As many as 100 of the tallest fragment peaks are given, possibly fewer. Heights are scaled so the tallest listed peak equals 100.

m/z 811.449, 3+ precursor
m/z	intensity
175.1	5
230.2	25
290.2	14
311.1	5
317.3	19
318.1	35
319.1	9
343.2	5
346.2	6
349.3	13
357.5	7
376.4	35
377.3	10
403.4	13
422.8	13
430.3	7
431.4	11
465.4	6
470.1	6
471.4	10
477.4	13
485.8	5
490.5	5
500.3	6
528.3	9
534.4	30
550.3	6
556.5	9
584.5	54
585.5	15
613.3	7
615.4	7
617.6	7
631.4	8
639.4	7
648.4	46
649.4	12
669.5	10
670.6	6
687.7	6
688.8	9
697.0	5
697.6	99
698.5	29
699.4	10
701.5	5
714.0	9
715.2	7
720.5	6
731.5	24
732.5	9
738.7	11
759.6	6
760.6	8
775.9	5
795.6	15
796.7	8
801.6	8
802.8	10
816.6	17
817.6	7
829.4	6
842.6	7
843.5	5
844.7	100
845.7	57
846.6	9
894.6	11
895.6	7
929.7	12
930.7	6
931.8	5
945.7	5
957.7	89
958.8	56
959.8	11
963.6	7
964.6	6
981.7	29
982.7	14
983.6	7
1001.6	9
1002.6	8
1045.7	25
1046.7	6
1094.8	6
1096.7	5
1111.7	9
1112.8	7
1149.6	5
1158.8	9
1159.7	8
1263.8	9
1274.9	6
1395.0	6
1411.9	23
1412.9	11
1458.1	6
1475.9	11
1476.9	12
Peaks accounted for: 844.7 [b6], 697.6 [b5], 957.7 [b7], 845.7 [b6 iso1], 958.8 [b7 iso1], 584.5 [b4], 648.4 [y4], 376.4 [y1], 534.4 [y3], 698.5 [b5 iso1], 981.7 [y15++], 1045.7 [y7], 317.3 [b1], 816.6 [a6], 795.6 [y5], 585.5 [b4 iso1], 422.8 [b6++], 477.4 [y2], 1476.9 [y11 iso1], 929.7 [a7], 649.4 [y4 iso1], 738.7 [y11++], 1475.9 [y11], 471.4 [b3], 377.3 [y1 iso1], 669.5 [a5], 1111.7 [b9], 556.5 [b9++ or a4], 1158.8 [y8], 796.7 [y5 iso1], 1112.8 [b9 iso1], 1274.9 [b10], 1046.7 [y7 iso1]
Sequences that fit: {"(+229.16)-SPGIIFIPGYLSYM(+15.99)NGTK(+229.16)": 0.99}
Calculated mass: 2431.3227 Da; Cleavages seen: 14 of 17; Protein match: Palmitoyl-protein thioesterase ABHD10, mitochondrial (ABHD10, Q9NUJ1); Location: 75-92; Organism: Homo sapiens

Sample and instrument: The material is from Homo sapiens. Peptides were produced with trypsin as the protease. Fragmentation: HCD; instrument: Orbitrap Fusion. Fragment masses are of low resolution, good to about 0.5 m/z.